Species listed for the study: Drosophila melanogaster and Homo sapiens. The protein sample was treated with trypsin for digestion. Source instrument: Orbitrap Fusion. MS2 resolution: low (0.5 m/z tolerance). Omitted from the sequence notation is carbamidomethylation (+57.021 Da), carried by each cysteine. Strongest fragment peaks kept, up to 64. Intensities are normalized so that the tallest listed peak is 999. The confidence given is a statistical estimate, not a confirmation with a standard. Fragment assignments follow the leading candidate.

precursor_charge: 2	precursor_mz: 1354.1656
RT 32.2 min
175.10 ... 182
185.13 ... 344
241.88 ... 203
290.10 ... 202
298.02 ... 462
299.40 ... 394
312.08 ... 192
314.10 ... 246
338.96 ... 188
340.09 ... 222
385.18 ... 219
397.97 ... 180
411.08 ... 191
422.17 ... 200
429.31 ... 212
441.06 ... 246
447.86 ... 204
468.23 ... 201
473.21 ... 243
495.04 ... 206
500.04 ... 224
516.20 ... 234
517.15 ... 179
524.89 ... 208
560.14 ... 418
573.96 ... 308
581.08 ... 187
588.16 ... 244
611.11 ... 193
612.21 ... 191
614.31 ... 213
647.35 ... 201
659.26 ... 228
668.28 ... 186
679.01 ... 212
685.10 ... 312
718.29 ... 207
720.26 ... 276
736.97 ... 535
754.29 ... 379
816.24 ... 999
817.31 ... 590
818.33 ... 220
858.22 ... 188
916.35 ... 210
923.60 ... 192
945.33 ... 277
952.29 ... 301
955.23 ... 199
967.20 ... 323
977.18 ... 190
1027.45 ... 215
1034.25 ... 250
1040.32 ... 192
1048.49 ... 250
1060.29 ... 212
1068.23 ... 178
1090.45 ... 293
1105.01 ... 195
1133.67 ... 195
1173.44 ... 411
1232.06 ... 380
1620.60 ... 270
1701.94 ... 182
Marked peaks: y1 +R (175.10), y2 +D (290.10), y7 (816.24), y8 +E (945.33), y9 +D (1060.29), y10 +L (1173.44), b2 +LA (185.13), b3 +L (298.02), b10 (1034.25), y3-H2O (385.18), y4-NH3 (500.04), b6-H2O (581.08), a7 (718.29), y7 M+1 (817.31)
Candidate: LALAETFSSNCGVLALDEPTTNLDR [probable, 90%]
Formula: C115H187N31O42S; Precursor error: -0.2 ppm; Explained intensity: 28%; Backbone bonds with an ion: 9 of 24